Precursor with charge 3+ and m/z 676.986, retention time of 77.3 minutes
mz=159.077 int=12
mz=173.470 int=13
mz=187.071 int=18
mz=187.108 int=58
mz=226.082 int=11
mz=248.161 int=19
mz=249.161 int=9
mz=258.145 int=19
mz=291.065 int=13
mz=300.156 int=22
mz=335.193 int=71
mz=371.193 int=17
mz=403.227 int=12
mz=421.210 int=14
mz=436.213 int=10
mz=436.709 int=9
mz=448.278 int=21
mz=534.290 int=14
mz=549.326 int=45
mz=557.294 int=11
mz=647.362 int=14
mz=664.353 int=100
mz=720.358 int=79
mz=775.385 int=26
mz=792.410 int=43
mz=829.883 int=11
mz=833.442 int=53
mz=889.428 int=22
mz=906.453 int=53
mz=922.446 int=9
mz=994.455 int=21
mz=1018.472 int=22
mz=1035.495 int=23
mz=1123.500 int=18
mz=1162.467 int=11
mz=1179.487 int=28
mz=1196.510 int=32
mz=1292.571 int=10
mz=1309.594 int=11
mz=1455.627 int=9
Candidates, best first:
- ADLAK[Carboxymethyl]YIC[Carboxymethyl]ENQDTISTK - favoured, 75%
Precursor neutral mass: 2027.936 Da
Marked peaks: 248.161 (y2+ +TK); 335.193 (y3+ +S); 448.278 (y4+ +I); 549.326 (y5+ +T); 664.353 (y6+ +D); 792.410 (y7+ +Q); 906.453 (y8+ +N); 1035.495 (y9+ +E); 1196.510 (y10+ +C[Carboxymethyl]); 1309.594 (y11+ +I); 829.883 (y13++ +K[Carboxymethyl]Y); 187.071 (b2+ +AD); 300.156 (b3+ +L); 371.193 (b4+ +A); 557.294 (b5+ +K[Carboxymethyl]); 720.358 (b6+ +Y); 833.442 (b7+ +I); 994.455 (b8+ +C[Carboxymethyl]); 1123.500 (b9+ +E); 775.385 (y7-NH3+); 889.428 (y8-NH3+); 1018.472 (y9-NH3+); 1179.487 (y10-NH3+); 1292.571 (y11-NH3+); 1455.627 (y12-NH3+); 159.077 (a2+); 258.145 (AK[Carboxymethyl] internal); 291.065 (C[Carboxymethyl]E internal); 421.210 (AK[Carboxymethyl]Y internal); 534.290 (LAK[Carboxymethyl]Y internal)

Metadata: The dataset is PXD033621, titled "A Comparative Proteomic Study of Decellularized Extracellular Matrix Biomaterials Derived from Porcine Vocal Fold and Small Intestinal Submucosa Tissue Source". Source species: Sus scrofa. Sample details: material: vocal fold; treatment: native (not decellularized). Proteolytic enzyme: trypsin. What were the spectra measured on? Orbitrap Fusion.